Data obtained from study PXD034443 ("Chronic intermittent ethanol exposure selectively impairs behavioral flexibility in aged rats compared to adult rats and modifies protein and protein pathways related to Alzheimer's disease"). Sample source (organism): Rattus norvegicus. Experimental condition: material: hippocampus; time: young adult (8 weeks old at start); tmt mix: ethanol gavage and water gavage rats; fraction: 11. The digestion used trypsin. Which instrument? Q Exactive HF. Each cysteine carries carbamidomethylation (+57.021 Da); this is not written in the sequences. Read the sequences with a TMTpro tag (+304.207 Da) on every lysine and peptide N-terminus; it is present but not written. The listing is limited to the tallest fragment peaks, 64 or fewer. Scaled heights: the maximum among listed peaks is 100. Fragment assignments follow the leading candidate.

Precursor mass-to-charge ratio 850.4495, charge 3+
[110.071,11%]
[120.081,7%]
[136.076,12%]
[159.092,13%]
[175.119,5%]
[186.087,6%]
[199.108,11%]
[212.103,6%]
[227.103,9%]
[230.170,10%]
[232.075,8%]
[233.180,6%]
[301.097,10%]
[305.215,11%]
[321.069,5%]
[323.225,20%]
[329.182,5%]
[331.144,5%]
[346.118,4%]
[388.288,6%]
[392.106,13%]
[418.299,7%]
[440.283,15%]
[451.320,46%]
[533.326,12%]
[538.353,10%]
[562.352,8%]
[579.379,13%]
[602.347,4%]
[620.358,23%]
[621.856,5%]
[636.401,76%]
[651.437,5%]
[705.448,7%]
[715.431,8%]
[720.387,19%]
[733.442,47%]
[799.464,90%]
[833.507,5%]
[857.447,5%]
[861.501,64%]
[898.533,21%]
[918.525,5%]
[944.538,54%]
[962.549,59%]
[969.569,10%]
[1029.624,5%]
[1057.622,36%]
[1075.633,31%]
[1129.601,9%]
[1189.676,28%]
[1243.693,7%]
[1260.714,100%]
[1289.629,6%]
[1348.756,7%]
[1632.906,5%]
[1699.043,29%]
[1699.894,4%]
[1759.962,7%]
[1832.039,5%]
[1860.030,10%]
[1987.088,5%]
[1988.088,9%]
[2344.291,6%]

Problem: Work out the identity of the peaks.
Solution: 1260.71 -> b_9, 799.46 -> y_4, 636.40 -> y_3, 861.50 -> b_5, 962.55 -> b_6, 944.54 -> b_6-H2O, 733.44 -> b_4, 451.32 -> y_1, 1057.62 -> b_7-H2O, 1075.63 -> b_7, 1189.68 -> b_8, 620.36 -> b_3, 898.53 -> y_5, 579.38 -> y_2, 392.11 -> int(ACC), 533.33 -> b_2, 136.08 -> immonium Y, 305.22 -> whole tag, 969.57 -> y_6, 1129.60 -> y_7, 232.08 -> int(AC), 715.43 -> b_4-H2O, 562.35 -> y_2-NH3, 1243.69 -> b_9-NH3, 418.30 -> b_1, 705.45 -> a_4, 1289.63 -> y_8, 186.09 -> int(NA), 833.51 -> a_5, 331.14 -> int(CAV), 329.18 -> int(SLQ), 321.07 -> int(CC), 602.35 -> b_3-H2O, 346.12 -> int(NAC)

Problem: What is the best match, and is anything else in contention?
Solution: LDSLQTLNACCAVYGQK, probability 99%

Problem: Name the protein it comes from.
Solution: MMS19 nucleotide excision repair protein (Mms19, M0R6T4), residues 277 to 293 (not unique: other genes encoding it, 1).